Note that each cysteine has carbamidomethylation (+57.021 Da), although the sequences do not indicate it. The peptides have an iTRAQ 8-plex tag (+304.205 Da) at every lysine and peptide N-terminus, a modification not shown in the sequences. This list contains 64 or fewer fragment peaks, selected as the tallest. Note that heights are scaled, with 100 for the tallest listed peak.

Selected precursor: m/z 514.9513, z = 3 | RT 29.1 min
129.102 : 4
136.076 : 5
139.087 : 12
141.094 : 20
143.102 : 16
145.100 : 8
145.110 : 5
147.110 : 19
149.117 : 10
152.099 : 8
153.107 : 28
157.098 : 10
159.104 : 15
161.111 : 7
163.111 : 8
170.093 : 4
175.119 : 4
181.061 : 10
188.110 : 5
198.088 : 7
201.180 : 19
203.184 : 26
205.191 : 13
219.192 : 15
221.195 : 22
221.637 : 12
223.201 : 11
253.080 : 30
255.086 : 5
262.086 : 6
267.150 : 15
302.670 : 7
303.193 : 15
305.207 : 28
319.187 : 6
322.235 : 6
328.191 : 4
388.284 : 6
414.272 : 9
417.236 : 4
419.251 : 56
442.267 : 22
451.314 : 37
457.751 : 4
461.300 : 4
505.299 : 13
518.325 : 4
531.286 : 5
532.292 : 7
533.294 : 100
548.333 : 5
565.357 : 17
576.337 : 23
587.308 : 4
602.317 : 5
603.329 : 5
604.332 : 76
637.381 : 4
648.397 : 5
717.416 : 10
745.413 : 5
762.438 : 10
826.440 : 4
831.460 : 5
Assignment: NNAINM[Oxidation]NK (confidence 50%); or NNALNM[Oxidation]NK (confidence 50%)
I/L variants: identical fragment masses.
Neutral mass: 1541.832 Da
Ion assignments (best match): 451.31 -> y1+ | 565.36 -> y2+ | 826.44 -> y4+ | 419.25 -> b1+ | 533.29 -> b2+ | 604.33 -> b3+ | 717.42 -> b4+ | 831.46 -> b5+ | 548.33 -> y2-NH3+ | 648.40 -> y3-CH4SO+ | 762.44 -> y4-CH4SO+ | 587.31 -> b3-NH3+ | 505.30 -> a2+ | 576.34 -> a3+

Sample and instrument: The sample was obtained from Sus scrofa domesticus. Recorded for this sample: run type: fraction series; strain: Duroc x Landrace x Large White crossbred; material: longissimus dorsi skeletal muscle; multiplexed diets: control (1.31% lysine), lysine deficiency (0.83% lysine), lysine rescue, pooled reference; fraction: 14. The digesting enzyme was trypsin. Precursors were fragmented using HCD; instrument: Orbitrap Fusion.